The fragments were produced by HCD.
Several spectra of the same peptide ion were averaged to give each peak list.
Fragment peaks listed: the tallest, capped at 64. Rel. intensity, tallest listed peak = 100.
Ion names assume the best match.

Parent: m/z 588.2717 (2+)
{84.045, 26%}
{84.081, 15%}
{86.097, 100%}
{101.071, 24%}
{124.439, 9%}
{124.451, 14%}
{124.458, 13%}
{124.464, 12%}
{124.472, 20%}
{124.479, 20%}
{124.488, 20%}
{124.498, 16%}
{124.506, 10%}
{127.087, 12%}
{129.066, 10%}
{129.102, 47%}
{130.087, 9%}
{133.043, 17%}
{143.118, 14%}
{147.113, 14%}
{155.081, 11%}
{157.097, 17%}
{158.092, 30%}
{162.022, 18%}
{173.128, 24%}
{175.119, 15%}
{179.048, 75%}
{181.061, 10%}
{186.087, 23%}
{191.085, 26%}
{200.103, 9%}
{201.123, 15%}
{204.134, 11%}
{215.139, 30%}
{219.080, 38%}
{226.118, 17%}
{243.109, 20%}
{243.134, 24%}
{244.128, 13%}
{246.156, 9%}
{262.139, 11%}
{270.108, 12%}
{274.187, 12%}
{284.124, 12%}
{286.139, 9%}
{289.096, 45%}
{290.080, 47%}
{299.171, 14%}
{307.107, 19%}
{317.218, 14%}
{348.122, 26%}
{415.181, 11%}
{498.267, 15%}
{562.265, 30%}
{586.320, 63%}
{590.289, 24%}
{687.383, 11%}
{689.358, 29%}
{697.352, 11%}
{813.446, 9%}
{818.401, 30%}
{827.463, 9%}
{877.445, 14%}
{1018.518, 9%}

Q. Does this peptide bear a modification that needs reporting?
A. Yes, the peptide has carbamidomethylation on C10.

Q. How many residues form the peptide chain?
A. Residue count: 10.

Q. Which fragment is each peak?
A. 86.097 [L/I immonium]; 179.048 [y1]; 290.080 [y2-NH3]; 289.096 [y2-H2O]; 215.139 [a2]; 84.045 [E-H2O immonium]; 101.071 [Q immonium]; 243.134 [b2]; 307.107 [y2]; 133.043 [C(cam) immonium]; 415.181 [b4]; 286.139 [internal DGI]

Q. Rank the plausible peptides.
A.
1. IEDGINQVQC[Carbamidomethyl], 0.99

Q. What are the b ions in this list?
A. b2 and b4.

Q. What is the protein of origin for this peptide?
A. RNA polymerase sigma factor RpoD (rpoD, P00579), residues 123 to 132.

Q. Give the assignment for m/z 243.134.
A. Peak at m/z 243.134, assigned b2: the first 2 residues (IE), charge 1+.